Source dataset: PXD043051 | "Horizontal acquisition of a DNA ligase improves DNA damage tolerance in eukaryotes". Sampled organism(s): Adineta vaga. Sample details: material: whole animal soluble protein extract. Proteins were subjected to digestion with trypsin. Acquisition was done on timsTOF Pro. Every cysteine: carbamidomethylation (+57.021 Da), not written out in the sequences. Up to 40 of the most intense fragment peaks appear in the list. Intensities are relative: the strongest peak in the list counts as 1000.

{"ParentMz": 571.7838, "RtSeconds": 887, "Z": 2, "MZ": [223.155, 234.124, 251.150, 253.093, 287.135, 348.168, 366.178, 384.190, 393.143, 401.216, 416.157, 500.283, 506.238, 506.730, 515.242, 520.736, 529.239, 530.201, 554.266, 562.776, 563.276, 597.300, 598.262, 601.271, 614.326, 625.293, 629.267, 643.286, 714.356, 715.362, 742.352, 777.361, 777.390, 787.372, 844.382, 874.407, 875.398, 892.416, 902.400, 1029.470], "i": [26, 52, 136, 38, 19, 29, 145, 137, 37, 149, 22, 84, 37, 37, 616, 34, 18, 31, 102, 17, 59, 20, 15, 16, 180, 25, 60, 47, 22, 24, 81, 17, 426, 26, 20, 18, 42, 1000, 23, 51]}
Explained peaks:
223.155	a2
251.150	b2
253.093	HD internal
287.135	y2-NH3
348.168	b3-H2O
366.178	b3
384.190	y3-NH3
393.143	DYN internal
401.216	y3
416.157	HDY internal
500.283	y4
506.238	y8-H2O(2+)
506.730	y8-NH3(2+)
515.242	y8(2+)
529.239	b4
530.201	HDYN internal
562.776	p-H2O(2+)
563.276	p-NH3(2+)
597.300	y5-NH3
614.326	y5
643.286	b5
714.356	a6
742.352	b6
777.390	y6
874.407	y7-H2O
875.398	y7-NH3
892.416	y7
1029.470	y8
Leading candidate: LHDYNVPER [high, 99%]
Mass error: +1.2 ppm
Bond coverage: 6 of 8
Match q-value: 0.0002
Precursor neutral mass: 1141.553 Da
Stretches of unproven order: P7-R9